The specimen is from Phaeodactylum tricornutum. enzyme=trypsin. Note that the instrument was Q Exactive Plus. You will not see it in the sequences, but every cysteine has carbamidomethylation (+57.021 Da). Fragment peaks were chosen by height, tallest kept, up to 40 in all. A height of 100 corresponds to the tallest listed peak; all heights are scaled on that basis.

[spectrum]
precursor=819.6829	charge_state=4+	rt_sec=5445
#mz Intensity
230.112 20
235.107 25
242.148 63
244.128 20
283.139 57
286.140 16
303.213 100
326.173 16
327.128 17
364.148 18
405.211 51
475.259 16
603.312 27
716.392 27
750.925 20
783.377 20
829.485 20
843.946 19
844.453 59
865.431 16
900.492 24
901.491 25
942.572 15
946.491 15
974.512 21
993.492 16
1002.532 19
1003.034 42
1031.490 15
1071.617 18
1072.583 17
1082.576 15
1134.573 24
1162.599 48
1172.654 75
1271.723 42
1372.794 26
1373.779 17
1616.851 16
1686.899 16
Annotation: 303.21 = y2; 475.26 = y4; 603.31 = y5; 716.39 = y6; 829.49 = y7; 942.57 = y8; 1071.62 = y9; 1172.65 = y10; 1271.72 = y11; 1372.79 = y12; 750.93 = y14^2; 1686.90 = y16; 843.95 = y16^2; 900.49 = y17^2; 1002.53 = y19^2; 242.15 = b3; 405.21 = b4; 901.49 = b10; 230.11 = AGT internal; 235.11 = AY internal; 244.13 = DK internal; 283.14 = APN internal; 1003.03 = y19^2 M+1
Best match: AVAYVAGTAPNAWGFLADGATVTELLLQGDKR
Estimated confidence: secure, 99%
Chemical formula: C148H231N39O45
Monoisotopic mass: 3274.6986 Da
Precursor error: +1.2 ppm
Matched intensity: 68%
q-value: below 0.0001
Protein match: Uncharacterized protein (PHATR_10319, B5Y4R1)
Protein positions: 820-851